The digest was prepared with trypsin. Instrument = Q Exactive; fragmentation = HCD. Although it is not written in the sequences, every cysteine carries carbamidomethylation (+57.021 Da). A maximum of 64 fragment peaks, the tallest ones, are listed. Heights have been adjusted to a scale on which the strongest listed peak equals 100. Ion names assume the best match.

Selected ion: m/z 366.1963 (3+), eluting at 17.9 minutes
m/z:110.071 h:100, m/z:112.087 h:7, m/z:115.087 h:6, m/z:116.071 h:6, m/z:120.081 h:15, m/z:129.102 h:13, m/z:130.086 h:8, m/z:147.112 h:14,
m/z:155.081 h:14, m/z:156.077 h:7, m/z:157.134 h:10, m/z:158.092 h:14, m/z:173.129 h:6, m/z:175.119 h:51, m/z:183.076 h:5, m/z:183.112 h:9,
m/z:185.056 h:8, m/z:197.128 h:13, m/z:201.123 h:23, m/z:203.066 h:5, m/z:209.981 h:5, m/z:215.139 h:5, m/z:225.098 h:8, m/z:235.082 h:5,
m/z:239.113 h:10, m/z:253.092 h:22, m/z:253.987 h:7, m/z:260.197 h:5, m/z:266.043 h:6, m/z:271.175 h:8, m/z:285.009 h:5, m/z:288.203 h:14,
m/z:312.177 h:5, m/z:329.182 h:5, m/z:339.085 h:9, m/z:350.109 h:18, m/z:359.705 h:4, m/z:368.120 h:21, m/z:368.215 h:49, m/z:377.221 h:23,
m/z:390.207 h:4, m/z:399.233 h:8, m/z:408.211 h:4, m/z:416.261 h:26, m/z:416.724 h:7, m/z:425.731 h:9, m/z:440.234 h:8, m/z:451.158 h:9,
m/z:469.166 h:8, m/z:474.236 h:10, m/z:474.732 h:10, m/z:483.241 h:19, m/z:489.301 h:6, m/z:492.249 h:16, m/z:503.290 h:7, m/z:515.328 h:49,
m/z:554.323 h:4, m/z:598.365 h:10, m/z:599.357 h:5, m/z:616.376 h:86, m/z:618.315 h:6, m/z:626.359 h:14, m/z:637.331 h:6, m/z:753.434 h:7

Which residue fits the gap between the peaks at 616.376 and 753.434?
Difference 137.058, in line with histidine (H) (residue mass 137.059).

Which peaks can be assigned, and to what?
ion	m/z
immonium H	110.071
immonium R-NH3	112.087
y1-NH3	158.092
y1	175.119
a2	201.123
int(DH-CO)	225.098
int(HT)	239.113
int(DH)	253.092
y2-NH3	271.175
y2	288.203
int(TVQ)	329.182
int(DDH)	368.120
y6-H2O(2+)	368.215
y6(2+)	377.221
y3-NH3	399.233
y3	416.261
y7-H2O(2+)	425.731
int(DDHT)	469.166
y8-H2O(2+)	483.241
y8(2+)	492.249
y4	515.328
y5-H2O	598.365
y5	616.376
y6	753.434

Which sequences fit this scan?
#1 IDDHTVQLR - 99%

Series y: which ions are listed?
y1, y2, y3, y4, y5, y6 and y8.

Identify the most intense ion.
The peak at m/z 110.071 comes from immonium H, that is, the immonium ion of histidine.

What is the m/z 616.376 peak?
The ion observed at m/z 616.376 is y5. It represents the last 5 residues (TVQLR), charge 1+.

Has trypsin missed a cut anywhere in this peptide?
No site was missed.